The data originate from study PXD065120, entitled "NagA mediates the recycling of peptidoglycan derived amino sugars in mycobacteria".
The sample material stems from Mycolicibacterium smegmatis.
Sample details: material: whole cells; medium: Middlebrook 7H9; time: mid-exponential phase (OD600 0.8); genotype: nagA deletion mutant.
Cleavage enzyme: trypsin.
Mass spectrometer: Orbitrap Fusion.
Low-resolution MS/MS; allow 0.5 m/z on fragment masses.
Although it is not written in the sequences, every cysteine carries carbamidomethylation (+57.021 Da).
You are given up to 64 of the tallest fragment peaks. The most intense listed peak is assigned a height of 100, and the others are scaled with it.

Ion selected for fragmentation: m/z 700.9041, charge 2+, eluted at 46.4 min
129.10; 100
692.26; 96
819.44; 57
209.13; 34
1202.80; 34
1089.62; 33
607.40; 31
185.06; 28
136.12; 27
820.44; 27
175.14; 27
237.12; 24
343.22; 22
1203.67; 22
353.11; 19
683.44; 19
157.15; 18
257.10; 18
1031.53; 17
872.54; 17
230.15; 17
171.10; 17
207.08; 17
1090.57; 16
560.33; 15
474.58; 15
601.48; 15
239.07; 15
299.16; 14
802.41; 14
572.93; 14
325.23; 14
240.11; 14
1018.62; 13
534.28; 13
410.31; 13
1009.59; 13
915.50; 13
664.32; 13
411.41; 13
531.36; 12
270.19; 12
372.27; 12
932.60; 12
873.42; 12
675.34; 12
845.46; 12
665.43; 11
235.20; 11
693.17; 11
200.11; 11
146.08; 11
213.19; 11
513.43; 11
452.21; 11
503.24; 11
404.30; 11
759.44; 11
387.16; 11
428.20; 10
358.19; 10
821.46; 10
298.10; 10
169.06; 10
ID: QQLVIEVYRPR
Confidence: almost certain
Chemical formula: C63H105N19O17 | Calculated monoisotopic mass: 1399.7936 Da | Mass error: +0.0 ppm | Share of listed intensity explained: 33% | Bonds covered: 6 of 10 | Neutral mass: 1399.794 Da | Stretches of unproven order: E6-Y8, R9-P10
What each peak is: {"y1": 175.14, "y3": 428.20, "y6": 819.44, "y7": 932.60, "y8": 1031.53, "y9++": 572.93, "b2": 257.10, "y1-H2O": 157.15, "y6-NH3": 802.41, "y7-NH3": 915.50, "b2-H2O": 239.07, "b3-NH3": 353.11, "b4-NH3": 452.21, "y3-H2O or y6++": 410.31, "precursor-H2O++": 692.26, "Imm-Y": 136.12, "y6 13C": 820.44}